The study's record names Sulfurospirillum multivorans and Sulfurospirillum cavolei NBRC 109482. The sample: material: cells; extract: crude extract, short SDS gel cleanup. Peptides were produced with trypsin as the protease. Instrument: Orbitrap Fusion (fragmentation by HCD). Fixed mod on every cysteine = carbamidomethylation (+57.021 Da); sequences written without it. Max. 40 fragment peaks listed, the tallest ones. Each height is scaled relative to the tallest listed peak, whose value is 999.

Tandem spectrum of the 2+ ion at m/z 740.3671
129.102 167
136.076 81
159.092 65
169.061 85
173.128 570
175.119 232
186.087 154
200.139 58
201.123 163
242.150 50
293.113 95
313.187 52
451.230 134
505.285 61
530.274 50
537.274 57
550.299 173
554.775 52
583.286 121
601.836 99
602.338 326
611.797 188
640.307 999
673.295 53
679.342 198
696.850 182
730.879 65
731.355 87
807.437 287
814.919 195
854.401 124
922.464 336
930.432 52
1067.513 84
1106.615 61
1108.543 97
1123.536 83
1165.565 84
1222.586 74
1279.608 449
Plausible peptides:
1) SLGGGWDKEVFER - 99%
Mods: none
Chemical formula: C66H98N18O21
Theoretical neutral mass: 1478.7154 Da
Precursor error: +2.9 ppm
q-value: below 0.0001
Protein's organism: Sulfurospirillum multivorans
Stretches of unproven order: F11-E12
Fragment annotation: 159.092 is imm(W), 173.128 is a2, 175.119 is y1, 201.123 is b2, 451.230 is y3, 550.299 is y4, 554.775 is y8++, 583.286 is y9++, 611.797 is y10++, 640.307 is y11++, 673.295 is b7, 679.342 is y5, 696.850 is y12++, 731.355 is precursor-H2O++, 807.437 is y6, 922.464 is y7, 930.432 is b9, 1108.543 is y8, 1165.565 is y9, 1222.586 is y10, 1279.608 is y11